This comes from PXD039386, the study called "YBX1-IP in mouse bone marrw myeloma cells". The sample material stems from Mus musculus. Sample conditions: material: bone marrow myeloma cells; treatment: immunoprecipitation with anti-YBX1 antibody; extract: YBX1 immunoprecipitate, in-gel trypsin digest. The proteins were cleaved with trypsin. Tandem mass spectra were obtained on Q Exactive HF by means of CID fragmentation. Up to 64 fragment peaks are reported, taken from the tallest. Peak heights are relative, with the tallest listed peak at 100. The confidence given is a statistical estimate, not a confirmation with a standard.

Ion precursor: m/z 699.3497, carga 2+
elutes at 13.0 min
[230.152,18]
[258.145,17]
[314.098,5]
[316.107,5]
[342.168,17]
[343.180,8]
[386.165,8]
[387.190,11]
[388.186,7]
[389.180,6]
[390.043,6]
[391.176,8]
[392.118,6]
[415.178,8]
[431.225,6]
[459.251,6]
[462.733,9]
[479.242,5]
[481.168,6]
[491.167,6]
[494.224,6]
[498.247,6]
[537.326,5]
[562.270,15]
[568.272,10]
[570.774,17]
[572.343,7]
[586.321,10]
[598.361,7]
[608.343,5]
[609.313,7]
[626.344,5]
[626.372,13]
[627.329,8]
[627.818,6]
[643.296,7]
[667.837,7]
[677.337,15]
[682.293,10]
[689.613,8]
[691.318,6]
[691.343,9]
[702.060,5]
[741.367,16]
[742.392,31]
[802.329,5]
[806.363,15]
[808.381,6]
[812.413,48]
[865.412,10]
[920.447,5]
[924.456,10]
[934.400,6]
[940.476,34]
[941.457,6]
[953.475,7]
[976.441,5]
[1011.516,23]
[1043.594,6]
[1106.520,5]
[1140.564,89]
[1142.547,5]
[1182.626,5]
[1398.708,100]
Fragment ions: 230.152 (a(2)+), 258.145 (b(2)+), 386.165 (int AQAD), 387.190 (b(3)+), 494.224 (int DKYS), 498.247 (y(4)+), 562.270 (y(10)-NH3++), 568.272 (b(5)-H2O+), 570.774 (y(10)++), 608.343 (y(5)-H2O+), 609.313 (y(5)-NH3+), 626.344 (y(5)+), 627.329 (y(11)++), 741.367 (y(6)+), 812.413 (y(7)+), 940.476 (y(8)+), 1011.516 (y(9)+), 1140.564 (y(10)+)
Likeliest peptide: [+57.0215]-SLEAQADKYSTK
Confidence: 0.55
Precursor neutral mass: 1396.685 Da